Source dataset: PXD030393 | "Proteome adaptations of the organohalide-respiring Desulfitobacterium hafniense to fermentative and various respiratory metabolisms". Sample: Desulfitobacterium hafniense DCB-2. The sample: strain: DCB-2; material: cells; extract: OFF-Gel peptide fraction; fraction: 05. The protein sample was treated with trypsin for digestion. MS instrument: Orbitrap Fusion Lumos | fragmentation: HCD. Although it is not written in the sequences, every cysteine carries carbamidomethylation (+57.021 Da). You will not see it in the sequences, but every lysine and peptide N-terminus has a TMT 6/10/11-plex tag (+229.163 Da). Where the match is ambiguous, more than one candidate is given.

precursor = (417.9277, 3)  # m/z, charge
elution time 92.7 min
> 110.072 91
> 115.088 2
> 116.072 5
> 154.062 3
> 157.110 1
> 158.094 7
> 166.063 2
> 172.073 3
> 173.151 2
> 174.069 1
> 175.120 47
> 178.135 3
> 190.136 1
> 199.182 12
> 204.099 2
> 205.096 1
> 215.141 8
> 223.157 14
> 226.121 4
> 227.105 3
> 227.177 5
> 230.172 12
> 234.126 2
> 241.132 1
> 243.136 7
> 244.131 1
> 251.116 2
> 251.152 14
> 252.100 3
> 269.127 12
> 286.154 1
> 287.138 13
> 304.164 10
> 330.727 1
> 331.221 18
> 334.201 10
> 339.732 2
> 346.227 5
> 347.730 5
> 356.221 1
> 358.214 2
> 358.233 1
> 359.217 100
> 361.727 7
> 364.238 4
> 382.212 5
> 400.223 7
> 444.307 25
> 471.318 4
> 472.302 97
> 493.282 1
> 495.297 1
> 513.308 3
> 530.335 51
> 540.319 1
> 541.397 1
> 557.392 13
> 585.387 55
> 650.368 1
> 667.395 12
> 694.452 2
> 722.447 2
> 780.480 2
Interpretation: ELLHLLER [0.99]
Modified residues: only the fixed ones; Calculated mass: 1250.7550 Da; Bonds covered: 6 of 7; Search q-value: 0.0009; Taxon: Desulfitobacterium hafniense; Measured neutral mass: 1250.761 Da; Residues whose order the peaks leave open: none
Interpreted peaks: 359.217: b(1)+, 472.302: b(2)+, 110.072: Imm-H, 585.387: b(3)+, 530.335: y(4)+, 175.120: y(1)+, 444.307: a(2)+, 331.221: a(1)+, 251.152: int. LH, 223.157: int. LH-CO, 557.392: a(3)+, 287.138: y(2)-NH3+, 199.182: int. LL-CO, 230.172: intact tag, 667.395: y(5)+, 304.164: y(2)+, 334.201: y(5)++, 215.141: int. LE-CO, 400.223: y(3)-NH3+, 361.727: b(4)++, 158.094: y(1)-NH3+, 243.136: int. LE, 227.177: int. LL, 364.238: int. LLH, 513.308: y(4)-NH3+, 722.447: b(4)+, 780.480: y(6)+, 694.452: a(4)+, 286.154: y(2)-H2O+, 650.368: y(5)-NH3+, 356.221: int. LLE, 493.282: int. HLLE, 157.110: y(1)-H2O+